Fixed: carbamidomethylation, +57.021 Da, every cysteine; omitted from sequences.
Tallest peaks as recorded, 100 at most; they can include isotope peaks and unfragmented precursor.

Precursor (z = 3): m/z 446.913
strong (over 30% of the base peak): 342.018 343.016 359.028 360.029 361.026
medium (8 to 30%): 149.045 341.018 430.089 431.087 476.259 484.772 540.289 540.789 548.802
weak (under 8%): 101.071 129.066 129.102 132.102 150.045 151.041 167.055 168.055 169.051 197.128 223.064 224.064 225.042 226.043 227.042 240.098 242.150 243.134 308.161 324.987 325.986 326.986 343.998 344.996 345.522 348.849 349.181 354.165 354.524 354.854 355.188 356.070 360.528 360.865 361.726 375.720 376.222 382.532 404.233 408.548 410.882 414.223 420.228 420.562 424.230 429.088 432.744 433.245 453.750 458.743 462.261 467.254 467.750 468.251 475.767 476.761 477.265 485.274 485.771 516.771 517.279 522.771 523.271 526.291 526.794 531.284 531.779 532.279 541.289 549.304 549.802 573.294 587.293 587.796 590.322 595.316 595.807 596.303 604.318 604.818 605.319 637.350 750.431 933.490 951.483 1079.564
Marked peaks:
132.102: y1 +L
637.350: b5
750.431: b6 +L
375.720: b6(2+)
404.233: b7(2+) +G
432.744: b8(2+) +G
476.259: b9(2+) +S
1079.564: b10 +Q
540.289: b10(2+)
604.318: b11(2+) +Q
242.150: y2-H2O
243.134: y2-NH3
424.230: b8-NH3(2+)
467.254: b9-H2O(2+)
531.284: b10-H2O(2+)
595.316: b11-H2O(2+)
595.807: b11-NH3(2+)
101.071: imm(Q)
376.222: b6(2+) iso1
433.245: b8(2+) iso1
476.761: b9(2+) iso1
477.265: b9(2+) iso2
540.789: b10(2+) iso1
541.289: b10(2+) iso2
596.303: b11-NH3(2+) iso1
604.818: b11(2+) iso1
605.319: b11(2+) iso2
Likeliest peptide: KSQRHLGGSQQL (0.90)
Calculated mass: 1337.7164 Da
Matched intensity: 17%
Bond coverage: 7 of 11
Neutral mass: 1337.717 Da
Cleavage: one end was not made by the enzyme
Order not fixed by the main ion series: K1-H5

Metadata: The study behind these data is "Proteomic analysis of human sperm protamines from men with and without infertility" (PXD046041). The sample under study is from Homo sapiens. Hypotonic sperm lysis, reduction/alkylation, HCl acid extraction and TCA precipitation of protamines; SDS-PAGE protamine 1/2 bands digested with trypsin, chymotrypsin or elastase; nanoLC C18 30 min gradient, Orbitrap Fusion Lumos data-dependent MS/MS. Conditions of this sample: material: sperm; extract: acid-extracted protamines, gel bands of protamine 1 and 2. Cleavage enzyme: chymotrypsin. Data acquired on Orbitrap Fusion Lumos.